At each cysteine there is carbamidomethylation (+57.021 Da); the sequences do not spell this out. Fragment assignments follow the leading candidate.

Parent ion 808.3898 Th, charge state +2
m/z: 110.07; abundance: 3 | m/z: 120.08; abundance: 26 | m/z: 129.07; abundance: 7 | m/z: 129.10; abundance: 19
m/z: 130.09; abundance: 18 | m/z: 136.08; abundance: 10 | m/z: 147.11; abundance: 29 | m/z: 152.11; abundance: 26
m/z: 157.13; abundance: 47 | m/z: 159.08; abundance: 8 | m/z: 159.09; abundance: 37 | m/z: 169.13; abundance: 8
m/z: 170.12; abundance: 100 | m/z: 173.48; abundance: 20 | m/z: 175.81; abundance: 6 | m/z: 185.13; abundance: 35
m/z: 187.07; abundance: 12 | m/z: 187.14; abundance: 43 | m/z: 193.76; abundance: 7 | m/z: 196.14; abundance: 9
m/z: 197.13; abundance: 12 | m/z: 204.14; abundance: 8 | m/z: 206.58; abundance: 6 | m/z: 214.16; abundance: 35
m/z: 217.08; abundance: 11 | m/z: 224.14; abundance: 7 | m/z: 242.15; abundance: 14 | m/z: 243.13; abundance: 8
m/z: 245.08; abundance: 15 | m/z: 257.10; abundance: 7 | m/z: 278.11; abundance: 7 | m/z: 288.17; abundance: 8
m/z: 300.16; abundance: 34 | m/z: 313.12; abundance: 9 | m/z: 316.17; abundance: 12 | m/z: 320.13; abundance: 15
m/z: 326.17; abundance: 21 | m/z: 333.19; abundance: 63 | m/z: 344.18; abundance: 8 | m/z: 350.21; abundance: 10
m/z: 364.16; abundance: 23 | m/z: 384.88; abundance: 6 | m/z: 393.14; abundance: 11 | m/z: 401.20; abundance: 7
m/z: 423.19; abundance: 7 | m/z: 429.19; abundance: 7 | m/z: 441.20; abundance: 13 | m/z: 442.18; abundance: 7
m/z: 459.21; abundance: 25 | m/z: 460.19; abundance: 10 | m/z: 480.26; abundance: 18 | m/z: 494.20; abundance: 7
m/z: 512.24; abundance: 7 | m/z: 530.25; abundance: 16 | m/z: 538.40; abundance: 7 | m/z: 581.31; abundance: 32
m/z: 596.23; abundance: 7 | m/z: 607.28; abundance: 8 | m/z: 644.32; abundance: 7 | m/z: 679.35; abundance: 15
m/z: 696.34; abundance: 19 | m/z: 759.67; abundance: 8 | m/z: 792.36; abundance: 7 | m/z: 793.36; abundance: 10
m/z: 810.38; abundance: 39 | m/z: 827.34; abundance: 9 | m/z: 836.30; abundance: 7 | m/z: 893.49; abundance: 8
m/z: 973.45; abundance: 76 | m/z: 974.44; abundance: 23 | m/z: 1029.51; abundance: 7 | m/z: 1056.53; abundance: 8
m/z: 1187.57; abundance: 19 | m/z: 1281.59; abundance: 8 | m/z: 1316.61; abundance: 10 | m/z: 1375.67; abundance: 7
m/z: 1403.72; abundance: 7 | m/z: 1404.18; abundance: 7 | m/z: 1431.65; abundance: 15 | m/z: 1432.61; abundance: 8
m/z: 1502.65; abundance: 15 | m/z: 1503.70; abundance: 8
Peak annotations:
147.11 y1 +K
333.19 y2 +W
480.26 y3 +F
581.31 y4 +T
696.34 y5 +D
810.38 y6 +N
973.45 y7 +Y
1187.57 y8 +K[hydroxyisobutyryl]
1316.61 y9 +E
1431.65 y10 +D
185.13 b2 +IA
300.16 b3 +D
429.19 b4 +E
129.10 y1-H2O
130.09 y1-NH3
316.17 y2-NH3
792.36 y6-H2O
793.36 y6-NH3
157.13 a2
159.08 int(AD-CO)
187.07 int(AD)
217.08 int(DT)
245.08 int(DE)
326.17 int(EK[hydroxyisobutyryl]-H2O)
344.18 int(EK[hydroxyisobutyryl])
393.14 int(YND)
441.20 int(DEK[hydroxyisobutyryl]-H2O)
459.21 int(DEK[hydroxyisobutyryl])
530.25 int(ADEK[hydroxyisobutyryl])
120.08 imm F
136.08 imm Y
159.09 imm W
Hits:
1. IADEK[hydroxyisobutyryl]YNDTFWK	0.90
PTMs: hydroxyisobutyrylation on K5 | Elemental formula: C75H106N16O24 | Theoretical neutral mass: 1614.7566 Da | Share of listed intensity explained: 54% | Cleavages seen: 10 of 11 | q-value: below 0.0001 | Protein match: Endoplasmin (Hsp90b1, P08113) | Location: 475-486 | Organism: Mus musculus | Measured neutral mass: 1614.765 Da | Residues the ladder does not order: I1-A2

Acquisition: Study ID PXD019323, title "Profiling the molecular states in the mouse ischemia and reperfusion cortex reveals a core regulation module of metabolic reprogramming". Source organism: Mus musculus. Digestion was done with trypsin. Which instrument and fragmentation? Q Exactive Plus and HCD.